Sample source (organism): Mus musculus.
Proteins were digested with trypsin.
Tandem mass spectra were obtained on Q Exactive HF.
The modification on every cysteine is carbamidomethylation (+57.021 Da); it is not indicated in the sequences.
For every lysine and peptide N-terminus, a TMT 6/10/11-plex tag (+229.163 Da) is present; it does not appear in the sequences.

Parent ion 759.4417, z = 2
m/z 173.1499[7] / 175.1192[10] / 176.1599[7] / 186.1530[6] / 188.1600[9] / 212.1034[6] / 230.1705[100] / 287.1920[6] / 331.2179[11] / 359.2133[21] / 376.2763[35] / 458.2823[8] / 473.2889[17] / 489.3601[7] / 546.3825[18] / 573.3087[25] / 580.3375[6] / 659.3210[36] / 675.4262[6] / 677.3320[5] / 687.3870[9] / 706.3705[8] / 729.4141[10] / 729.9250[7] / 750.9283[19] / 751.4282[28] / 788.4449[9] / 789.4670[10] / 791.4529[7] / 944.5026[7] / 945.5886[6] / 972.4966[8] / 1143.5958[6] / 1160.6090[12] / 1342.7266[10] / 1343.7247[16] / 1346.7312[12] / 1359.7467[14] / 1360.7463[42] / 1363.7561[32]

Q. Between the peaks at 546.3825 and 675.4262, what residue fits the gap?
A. A gap of 129.0437 fits glutamate (E), residue mass 129.0426.

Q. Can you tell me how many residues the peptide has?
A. Residue count: 9.

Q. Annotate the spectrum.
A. {"y1": 376.2763, "y2": 489.3601, "y3": 546.3825, "y4": 675.4262, "y5": 789.4670, "y6(2+)": 473.2889, "y8(2+)": 580.3375, "b1": 359.2133, "b2": 458.2823, "b3": 573.3087, "b4": 729.4141, "b6": 972.4966, "a1": 331.2179, "a6": 944.5026, "precursor-NH3(2+)": 750.9283, "intact tag": 230.1705, "precursor-NH3(2+) 13C": 751.4282}

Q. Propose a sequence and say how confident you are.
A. EVDRNEGLK [0.99]

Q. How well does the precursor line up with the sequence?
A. Using the theoretical m/z of 759.4380, one obtains an error of +4.8 ppm.

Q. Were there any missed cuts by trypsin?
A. Uncut after R4; total 1.

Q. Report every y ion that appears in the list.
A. y1, y2, y3, y4, y5, y6 and y8.

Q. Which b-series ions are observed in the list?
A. b1, b2, b3, b4 and b6.